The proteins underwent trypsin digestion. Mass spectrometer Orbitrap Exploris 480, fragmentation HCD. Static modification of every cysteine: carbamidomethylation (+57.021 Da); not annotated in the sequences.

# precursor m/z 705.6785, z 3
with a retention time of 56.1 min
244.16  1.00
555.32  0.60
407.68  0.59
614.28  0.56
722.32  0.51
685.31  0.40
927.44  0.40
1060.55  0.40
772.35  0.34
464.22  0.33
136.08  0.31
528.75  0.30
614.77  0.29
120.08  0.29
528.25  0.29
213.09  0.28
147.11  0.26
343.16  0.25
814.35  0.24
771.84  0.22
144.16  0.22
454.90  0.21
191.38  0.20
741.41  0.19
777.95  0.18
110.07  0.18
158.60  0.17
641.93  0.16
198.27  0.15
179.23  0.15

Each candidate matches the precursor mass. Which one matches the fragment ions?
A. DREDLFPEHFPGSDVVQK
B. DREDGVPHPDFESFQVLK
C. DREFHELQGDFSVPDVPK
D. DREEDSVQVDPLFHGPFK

C, DREFHELQGDFSVPDVPK.

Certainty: confident, 99%
Ion assignments: y1 (147.11), y2 (244.16), y5 (555.32), y7 (741.41), y10 (1060.55), b5 (685.31), b5^2+ (343.16), b6 (814.35), b6^2+ (407.68), b7 (927.44), b7^2+ (464.22), b8^2+ (528.25), b10^2+ (614.28), b12-H2O^2+ (722.32), b13-H2O^2+ (771.84), b13-NH3^2+ (772.35), int. PD (213.09), imm(H) (110.07), imm(F) (120.08), b8^2+ iso1 (528.75)